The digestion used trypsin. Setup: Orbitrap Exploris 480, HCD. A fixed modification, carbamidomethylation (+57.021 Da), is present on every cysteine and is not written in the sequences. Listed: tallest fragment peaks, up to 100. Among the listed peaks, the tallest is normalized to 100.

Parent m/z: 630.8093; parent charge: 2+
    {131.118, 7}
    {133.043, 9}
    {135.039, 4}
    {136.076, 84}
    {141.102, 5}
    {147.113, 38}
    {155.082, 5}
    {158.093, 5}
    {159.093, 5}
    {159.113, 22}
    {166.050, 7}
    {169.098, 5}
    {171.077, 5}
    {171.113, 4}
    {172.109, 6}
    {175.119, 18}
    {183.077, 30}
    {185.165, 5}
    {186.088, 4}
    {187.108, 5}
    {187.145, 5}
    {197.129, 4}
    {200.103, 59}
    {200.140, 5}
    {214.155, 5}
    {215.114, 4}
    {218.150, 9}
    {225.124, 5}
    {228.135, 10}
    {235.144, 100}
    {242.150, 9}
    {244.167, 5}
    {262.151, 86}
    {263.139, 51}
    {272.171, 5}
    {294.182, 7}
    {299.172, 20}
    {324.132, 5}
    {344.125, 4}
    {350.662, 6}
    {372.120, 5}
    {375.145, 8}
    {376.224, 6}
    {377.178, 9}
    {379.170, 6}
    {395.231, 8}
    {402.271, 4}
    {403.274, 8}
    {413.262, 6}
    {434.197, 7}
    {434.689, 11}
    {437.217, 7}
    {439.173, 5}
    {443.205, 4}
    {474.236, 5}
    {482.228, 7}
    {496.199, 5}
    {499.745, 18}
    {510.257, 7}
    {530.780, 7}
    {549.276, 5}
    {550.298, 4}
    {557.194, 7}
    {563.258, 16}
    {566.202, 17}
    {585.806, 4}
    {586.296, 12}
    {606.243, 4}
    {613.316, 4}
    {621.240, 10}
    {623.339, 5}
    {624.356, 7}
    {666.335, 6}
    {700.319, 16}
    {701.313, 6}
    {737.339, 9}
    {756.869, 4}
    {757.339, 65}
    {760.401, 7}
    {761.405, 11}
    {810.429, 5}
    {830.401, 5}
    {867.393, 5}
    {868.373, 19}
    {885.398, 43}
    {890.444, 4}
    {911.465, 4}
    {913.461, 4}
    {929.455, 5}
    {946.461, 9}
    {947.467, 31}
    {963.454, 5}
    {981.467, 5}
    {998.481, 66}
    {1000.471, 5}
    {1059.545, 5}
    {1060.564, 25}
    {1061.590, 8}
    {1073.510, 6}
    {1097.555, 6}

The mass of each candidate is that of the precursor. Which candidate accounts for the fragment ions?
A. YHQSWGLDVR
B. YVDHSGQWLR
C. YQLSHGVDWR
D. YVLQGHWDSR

D. Match counts for b and y ions: 3 for A, 6 for B, 3 for C and 16 for D.

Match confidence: 0.99
Matched peaks:
136.076,Imm-Y
158.093,y(1)-NH3
159.093,Imm-W
175.119,y(1)
186.088,internal-QG
214.155,internal-LQ-CO
235.144,a(2)
242.150,internal-LQ
262.151,y(2)
263.139,b(2)
299.172,internal-LQG
350.662,y(5) 2+
376.224,b(3)
377.178,y(3)
379.170,y(6) 2+
434.197,y(7)-H2O 2+
434.689,y(7)-NH3 2+
439.173,internal-HWD
443.205,y(7) 2+
496.199,internal-GHWD
499.745,y(8) 2+
549.276,y(9) 2+
563.258,y(4)
700.319,y(5)
757.339,y(6)
867.393,y(7)-H2O
868.373,y(7)-NH3
885.398,y(7)
981.467,b(8)-H2O
998.481,y(8)
1097.555,y(9)